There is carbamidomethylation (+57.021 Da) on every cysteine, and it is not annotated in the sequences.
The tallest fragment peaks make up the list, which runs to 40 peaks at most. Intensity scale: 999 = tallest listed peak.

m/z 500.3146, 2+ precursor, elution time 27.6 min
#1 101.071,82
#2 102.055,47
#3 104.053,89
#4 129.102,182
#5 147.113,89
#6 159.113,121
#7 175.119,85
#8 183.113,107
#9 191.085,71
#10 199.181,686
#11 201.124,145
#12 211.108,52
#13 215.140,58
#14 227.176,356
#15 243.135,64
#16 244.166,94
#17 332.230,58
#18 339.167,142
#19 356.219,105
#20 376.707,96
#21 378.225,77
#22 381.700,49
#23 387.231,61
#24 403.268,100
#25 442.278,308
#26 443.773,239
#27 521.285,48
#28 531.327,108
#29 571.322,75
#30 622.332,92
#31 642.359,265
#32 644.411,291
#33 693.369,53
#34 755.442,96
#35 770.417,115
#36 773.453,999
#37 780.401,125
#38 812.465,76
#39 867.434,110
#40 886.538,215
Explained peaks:
* 147.113 = y_1 +K
* 332.230 = y_3 +GK
* 403.268 = y_4 +A
* 531.327 = y_5 +Q
* 644.411 = y_6 +L
* 773.453 = y_7 +E
* 387.231 = y_7 2+
* 886.538 = y_8 +L
* 443.773 = y_8 2+
* 227.176 = b_2 +LL
* 356.219 = b_3 +E
* 129.102 = y_1-H2O
* 755.442 = y_7-H2O
* 378.225 = y_7-H2O 2+
* 199.181 = a_2
* 215.140 = int LE-CO
* 243.135 = int LE
* 101.071 = Q immonium
* 102.055 = E immonium
Sequence: LLELQAGKK 99%
Chemical formula: C45H82N12O13
Calculated monoisotopic mass: 998.6124 Da
Bonds covered: 7 of 8
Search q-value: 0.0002
Neutral mass: 998.615 Da
Residues the ladder does not order: G7-K8

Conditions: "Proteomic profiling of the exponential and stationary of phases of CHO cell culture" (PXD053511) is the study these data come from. Source organism: Cricetulus griseus. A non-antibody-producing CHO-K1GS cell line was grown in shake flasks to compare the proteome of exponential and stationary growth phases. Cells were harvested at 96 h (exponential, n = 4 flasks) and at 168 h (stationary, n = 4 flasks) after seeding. Cells treated briefly with cycloheximide, pelleted, RIPA lysis with sonication, semi-automated SP3 tryptic digestion; nano-LC C18 (50 cm PepMap) 140 min gradient, Orbitrap Eclipse positive-mode DDA with HCD, Orbitrap MS2. Experimental condition: strain: CHO-K1GS (non-antibody producing); material: cell pellet; medium: CD FortiCHO with 4 mM L-glutamine; treatment: cycloheximide before harvest; dose: 100 µg/ml for 5 min; time: 96 h (exponential phase). Proteolytic enzyme: trypsin. Instrument: Orbitrap Eclipse (fragmentation by HCD).